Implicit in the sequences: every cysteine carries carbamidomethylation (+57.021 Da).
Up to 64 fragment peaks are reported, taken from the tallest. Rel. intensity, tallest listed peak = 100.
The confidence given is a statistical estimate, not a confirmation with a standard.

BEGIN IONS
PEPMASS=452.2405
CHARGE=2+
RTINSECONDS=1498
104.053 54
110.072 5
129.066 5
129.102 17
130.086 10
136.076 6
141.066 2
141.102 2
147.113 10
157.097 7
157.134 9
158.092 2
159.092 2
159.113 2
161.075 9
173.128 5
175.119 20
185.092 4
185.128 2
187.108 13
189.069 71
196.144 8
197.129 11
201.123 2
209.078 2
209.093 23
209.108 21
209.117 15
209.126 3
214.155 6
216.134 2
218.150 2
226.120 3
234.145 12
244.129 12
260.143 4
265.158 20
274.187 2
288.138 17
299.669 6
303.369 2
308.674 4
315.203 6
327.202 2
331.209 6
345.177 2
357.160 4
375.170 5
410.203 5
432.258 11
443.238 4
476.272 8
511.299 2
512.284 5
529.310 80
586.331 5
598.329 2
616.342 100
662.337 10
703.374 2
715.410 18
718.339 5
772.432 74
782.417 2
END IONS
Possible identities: {"MGVSPTGVR": 0.99}
Precursor mass error: +2.3 ppm; Backbone bonds with an ion: 8 of 8; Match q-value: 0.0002; Order not shown by the fragments: none
Ion assignments:
Imm-M 104.053
internal GV-CO 129.102
internal GV 157.097
y1-NH3 158.092
internal VS-CO 159.113
a2 161.075
y1 175.119
internal SP 185.092
internal VS 187.108
b2 189.069
internal GVS-H2O 226.120
internal GVS 244.129
a3 260.143
y5(2+) 265.158
y2 274.187
b3 288.138
y6-H2O(2+) 299.669
y6(2+) 308.674
y3 331.209
b4-H2O 357.160
b4 375.170
y4 432.258
parent-H2O(2+) 443.238
y5-H2O 511.299
y5-NH3 512.284
y5 529.310
y6-H2O 598.329
y6 616.342
y7 715.410
y8 772.432

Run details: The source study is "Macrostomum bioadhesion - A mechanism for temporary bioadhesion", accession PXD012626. The sample analysed here came from Macrostomum lignano. Footprint, tail tissue or PNA pull-down proteins reduced (DTT), alkylated (iodoacetamide), digested with trypsin, chymotrypsin, V8, LysC or LysN, ZipTip C18 cleanup; nano-HPLC C18 column coupled to Q Exactive. Experimental condition: strain: DV1; material: tail tissue; extract: deglycosylated. The protein sample was treated with trypsin for digestion. Fragmentation was carried out by HCD, with Q Exactive as the instrument.